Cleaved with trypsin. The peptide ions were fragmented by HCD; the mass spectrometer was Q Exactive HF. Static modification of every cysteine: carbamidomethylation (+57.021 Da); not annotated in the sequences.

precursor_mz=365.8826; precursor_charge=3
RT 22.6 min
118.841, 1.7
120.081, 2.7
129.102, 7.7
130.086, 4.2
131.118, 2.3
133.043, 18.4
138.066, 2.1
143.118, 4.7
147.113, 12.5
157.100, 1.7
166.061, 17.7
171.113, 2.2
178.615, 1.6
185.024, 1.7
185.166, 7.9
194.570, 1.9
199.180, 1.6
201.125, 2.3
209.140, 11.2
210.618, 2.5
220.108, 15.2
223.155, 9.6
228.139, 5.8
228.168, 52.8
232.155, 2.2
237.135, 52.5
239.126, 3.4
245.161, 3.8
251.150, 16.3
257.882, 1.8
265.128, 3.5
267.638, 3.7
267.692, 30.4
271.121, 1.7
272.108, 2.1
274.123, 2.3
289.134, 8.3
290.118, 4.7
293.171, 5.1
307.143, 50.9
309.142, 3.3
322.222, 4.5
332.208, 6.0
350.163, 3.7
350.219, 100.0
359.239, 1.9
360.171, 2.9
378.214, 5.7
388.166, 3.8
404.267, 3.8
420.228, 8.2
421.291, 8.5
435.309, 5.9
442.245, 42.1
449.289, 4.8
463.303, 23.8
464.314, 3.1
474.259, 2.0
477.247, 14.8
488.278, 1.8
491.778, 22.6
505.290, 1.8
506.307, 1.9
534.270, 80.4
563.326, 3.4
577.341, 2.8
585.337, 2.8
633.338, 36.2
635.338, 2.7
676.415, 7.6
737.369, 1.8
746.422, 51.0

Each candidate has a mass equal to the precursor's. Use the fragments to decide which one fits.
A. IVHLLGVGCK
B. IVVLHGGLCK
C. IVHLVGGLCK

Option C. Tally of matched b and y ions: 9 for A, 11 for B and 16 for C.

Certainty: very high
Interpreted peaks: 147.113 -> y1+; 307.143 -> y2+; 420.228 -> y3+; 210.618 -> y3++; 477.247 -> y4+; 239.126 -> y4++; 534.270 -> y5+; 267.638 -> y5++; 633.338 -> y6+; 746.422 -> y7+; 442.245 -> y8++; 491.778 -> y9++; 350.219 -> b3+; 463.303 -> b4+; 232.155 -> b4++; 676.415 -> b7+; 129.102 -> y1-H2O+; 130.086 -> y1-NH3+; 289.134 -> y2-H2O+; 290.118 -> y2-NH3+; 332.208 -> b3-H2O+; 185.166 -> a2+; 322.222 -> a3+; 435.309 -> a4+; 143.118 -> internal-GL-CO; 171.113 -> internal-GL; 209.140 -> internal-VH-CO; 223.155 -> internal-HL-CO; 237.135 -> internal-VH; 251.150 -> internal-HL; 274.123 -> internal-LC; 388.166 -> internal-GGLC; 449.289 -> internal-VHLV; 133.043 -> imm(C(cam))